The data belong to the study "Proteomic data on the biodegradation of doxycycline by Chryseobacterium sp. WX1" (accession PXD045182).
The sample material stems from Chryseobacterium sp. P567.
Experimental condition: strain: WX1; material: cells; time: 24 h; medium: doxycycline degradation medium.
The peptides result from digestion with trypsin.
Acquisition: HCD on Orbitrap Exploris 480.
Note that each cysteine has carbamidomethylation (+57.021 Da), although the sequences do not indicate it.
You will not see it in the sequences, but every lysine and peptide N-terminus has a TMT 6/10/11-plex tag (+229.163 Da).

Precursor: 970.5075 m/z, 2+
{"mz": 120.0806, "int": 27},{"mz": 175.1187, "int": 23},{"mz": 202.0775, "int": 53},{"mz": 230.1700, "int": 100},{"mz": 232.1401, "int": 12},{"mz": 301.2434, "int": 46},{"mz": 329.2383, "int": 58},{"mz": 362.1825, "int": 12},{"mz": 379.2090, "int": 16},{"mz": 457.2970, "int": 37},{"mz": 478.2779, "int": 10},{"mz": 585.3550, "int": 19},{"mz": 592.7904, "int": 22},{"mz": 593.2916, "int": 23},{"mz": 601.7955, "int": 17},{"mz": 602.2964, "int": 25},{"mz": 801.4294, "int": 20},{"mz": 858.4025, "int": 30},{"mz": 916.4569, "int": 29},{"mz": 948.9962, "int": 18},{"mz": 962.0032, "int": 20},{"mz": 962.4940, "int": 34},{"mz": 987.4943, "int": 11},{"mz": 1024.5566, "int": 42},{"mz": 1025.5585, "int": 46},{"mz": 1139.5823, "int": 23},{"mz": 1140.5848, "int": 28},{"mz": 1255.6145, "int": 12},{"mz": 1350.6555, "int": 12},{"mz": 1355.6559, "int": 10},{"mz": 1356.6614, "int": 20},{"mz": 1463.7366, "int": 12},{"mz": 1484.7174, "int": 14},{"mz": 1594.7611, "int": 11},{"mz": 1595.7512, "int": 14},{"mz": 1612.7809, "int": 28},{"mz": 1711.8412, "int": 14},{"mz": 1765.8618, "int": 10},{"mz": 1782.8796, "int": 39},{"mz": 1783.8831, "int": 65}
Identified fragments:
175.1187	y1
232.1401	y2
379.2090	y3
478.2779	y4
1024.5566	y9
1139.5823	y10
1355.6559	y12
329.2383	b1
457.2970	b2
585.3550	b3
801.4294	b5
916.4569	b6
987.4943	b7
362.1825	y3-NH3
1594.7611	y14-NH3
301.2434	a1
120.0806	immonium F
230.1700	whole tag
1025.5585	y9 isotope
1140.5848	y10 isotope
1595.7512	y14-NH3 isotope
Peptide candidates:
1. VQQTDDANTFLVFGR (confident, 99%)
Mods: only the fixed ones; Molecular formula: C83[13C]4H135N22[15N]O27; Monoisotopic mass: 1939.0002 Da; Precursor error: +0.1 ppm; Bond coverage: 10 of 14; Order not fixed by the main ion series: T4-D5, N8-L11